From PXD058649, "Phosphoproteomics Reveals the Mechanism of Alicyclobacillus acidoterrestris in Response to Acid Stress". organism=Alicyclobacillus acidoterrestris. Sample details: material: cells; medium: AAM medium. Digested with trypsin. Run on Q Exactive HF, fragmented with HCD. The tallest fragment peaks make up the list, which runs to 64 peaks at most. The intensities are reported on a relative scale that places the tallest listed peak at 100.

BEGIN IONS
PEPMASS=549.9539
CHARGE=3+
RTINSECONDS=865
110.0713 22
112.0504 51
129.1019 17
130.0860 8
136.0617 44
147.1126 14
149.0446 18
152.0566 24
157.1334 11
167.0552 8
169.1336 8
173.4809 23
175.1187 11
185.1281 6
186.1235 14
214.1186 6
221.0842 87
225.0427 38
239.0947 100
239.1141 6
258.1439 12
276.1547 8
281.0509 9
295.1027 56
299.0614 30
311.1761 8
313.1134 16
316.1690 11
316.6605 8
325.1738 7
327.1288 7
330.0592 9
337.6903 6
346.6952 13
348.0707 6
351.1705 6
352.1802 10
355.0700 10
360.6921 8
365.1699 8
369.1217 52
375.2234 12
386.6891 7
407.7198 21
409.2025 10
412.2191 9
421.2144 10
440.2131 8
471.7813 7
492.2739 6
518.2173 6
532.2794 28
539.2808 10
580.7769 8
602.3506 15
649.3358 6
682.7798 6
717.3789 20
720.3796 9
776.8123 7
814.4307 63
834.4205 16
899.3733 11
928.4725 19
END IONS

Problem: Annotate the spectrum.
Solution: 110.0713: H immonium | 129.1019: y1-H2O | 130.0860: y1-NH3 | 147.1126: y1 | 239.1141: b2 | 258.1439: y2-H2O | 276.1547: y2 | 316.1690: b6-H2O(2+) | 316.6605: b6-NH3(2+) | 325.1738: b6(2+) | 327.1288: internal NPD | 352.1802: b7-NH3(2+) | 360.6921: b7(2+) | 375.2234: y3 | 407.7198: y8(2+) | 409.2025: b8-NH3(2+) | 440.2131: internal PDGGI | 539.2808: internal PDGGIV | 580.7769: b12(2+) | 602.3506: y6 | 649.3358: b6 | 717.3789: y7 | 720.3796: b7 | 814.4307: y8 | 834.4205: b8 | 928.4725: y9

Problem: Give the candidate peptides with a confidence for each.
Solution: HTKPNAANPDGGIVEK (99%)

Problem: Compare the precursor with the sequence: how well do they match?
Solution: The theoretical m/z is 549.9532, which gives an error of +1.4 ppm.